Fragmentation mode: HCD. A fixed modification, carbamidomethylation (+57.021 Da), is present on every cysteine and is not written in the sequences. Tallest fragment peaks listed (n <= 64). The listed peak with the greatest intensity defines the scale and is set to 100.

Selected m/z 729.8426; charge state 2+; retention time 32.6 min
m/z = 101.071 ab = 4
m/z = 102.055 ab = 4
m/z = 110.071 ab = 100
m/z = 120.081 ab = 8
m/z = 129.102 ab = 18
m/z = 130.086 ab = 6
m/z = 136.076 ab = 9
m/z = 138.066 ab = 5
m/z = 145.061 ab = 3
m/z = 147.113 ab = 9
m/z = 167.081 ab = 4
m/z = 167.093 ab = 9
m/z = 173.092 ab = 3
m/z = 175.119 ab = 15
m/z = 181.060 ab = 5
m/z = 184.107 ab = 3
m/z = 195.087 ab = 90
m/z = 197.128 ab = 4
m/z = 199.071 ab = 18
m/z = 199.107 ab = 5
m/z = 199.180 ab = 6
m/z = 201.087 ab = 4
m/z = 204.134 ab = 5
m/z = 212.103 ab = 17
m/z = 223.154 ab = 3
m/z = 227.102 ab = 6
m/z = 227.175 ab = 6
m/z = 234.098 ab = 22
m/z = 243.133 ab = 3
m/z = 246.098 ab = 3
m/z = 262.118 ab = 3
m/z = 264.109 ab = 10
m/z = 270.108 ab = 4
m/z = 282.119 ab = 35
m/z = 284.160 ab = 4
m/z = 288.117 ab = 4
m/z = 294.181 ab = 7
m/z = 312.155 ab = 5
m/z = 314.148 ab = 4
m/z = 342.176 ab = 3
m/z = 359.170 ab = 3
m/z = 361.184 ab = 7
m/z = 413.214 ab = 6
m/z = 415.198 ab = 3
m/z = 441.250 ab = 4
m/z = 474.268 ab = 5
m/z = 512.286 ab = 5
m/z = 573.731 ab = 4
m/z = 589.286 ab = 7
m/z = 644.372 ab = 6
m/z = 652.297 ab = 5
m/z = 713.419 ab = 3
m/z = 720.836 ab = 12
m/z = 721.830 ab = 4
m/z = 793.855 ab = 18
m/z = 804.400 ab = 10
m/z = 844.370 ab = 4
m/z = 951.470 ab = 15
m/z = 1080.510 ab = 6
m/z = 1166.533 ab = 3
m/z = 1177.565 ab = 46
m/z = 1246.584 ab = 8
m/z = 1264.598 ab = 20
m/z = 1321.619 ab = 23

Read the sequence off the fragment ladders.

Since the precursor at m/z 729.8426 has charge 2+, its neutral mass is 1457.671 Da.

Starting from water plus a proton (19.018), the y series reads from the C-terminus:
y1 175.119: +156.101 = R
y? 361.184: +186.065 = a mass that would fit W, or A + D, or E + G
y? 474.268: +113.084 = L/I
y? 644.372: +170.104 = a mass that would fit A + V, or G + L/I
y? 804.400: +160.028 = C(+57.02)
y? 951.470: +147.070 = F
y? 1080.510: +129.040 = E
y? 1177.565: +97.055 = P
y? 1264.598: +87.033 = S
y? 1321.619: +57.021 = G
The gap from the last y ion to the whole peptide (MH+) is 137.06, which corresponds to H

b-ion series, N-terminus onward, starting at 1.007 (a proton):
b2 195.087: +194.080 = a mass that would fit G + H
b3 282.119: +87.032 = S

Together the steps give HGSPEFC<gap 170.104>L<gap 186.065>R, with each open stretch written as its mass. L = Leu or Ile.

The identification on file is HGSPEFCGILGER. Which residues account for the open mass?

GI weighs 170.106, for the gap of 170.104.
GE weighs 186.064, for the gap of 186.065.
Whole peptide: calculated 1457.672 Da, measured 1457.671.

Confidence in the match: 0.99
Fragment annotation:
102.055: immonium E
110.071: immonium H
120.081: immonium F
145.061: int(GS)
167.093: a2
175.119: y1
195.087: b2
199.107: int(PE-CO)
199.180: int(IL-CO)
227.102: int(PE)
227.175: int(IL)
264.109: b3-H2O
282.119: b3
361.184: y3
474.268: y4
589.286: y10^2
644.372: y6
720.836: parent-H2O^2
804.400: y7
951.470: y8
1080.510: y9
1177.565: y10
1246.584: y11-H2O
1264.598: y11
1321.619: y12